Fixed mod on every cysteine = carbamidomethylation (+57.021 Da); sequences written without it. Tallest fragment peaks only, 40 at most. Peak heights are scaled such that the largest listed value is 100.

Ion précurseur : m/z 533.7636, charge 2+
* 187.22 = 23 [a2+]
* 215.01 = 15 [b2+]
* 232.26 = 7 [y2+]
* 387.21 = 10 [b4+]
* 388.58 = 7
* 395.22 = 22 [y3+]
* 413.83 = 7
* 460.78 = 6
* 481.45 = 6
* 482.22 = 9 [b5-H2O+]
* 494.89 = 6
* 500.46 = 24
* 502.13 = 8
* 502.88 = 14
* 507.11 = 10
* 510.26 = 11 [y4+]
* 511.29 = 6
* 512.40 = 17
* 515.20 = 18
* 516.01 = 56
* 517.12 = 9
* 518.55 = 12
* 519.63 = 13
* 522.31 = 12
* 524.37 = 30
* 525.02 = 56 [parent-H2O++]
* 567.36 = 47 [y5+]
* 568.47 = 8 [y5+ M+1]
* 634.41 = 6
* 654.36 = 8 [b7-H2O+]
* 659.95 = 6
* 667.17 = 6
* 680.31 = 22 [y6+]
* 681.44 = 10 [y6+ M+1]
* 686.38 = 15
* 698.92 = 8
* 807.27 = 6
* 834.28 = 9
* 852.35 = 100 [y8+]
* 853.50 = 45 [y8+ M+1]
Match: TLGDIGDYGR - almost certain
Formula: C45H71N13O17
Calculated monoisotopic mass: 1065.5091 Da
Intensity explained: 55%
Bond coverage: 6 of 9
Protein match: Mitochondrial intermediate peptidase, putative (Tb10.6k15.0490, Q389Z4)
Taxon: Trypanosoma brucei
Order not shown by the fragments: T1-L2, G3-D4, G9-R10

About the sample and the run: The sample was taken from Trypanosoma brucei. Protease for the digest: trypsin. The spectra come from LTQ Orbitrap, and fragmentation was by CID. Fragment masses are of low resolution, good to about 0.5 m/z.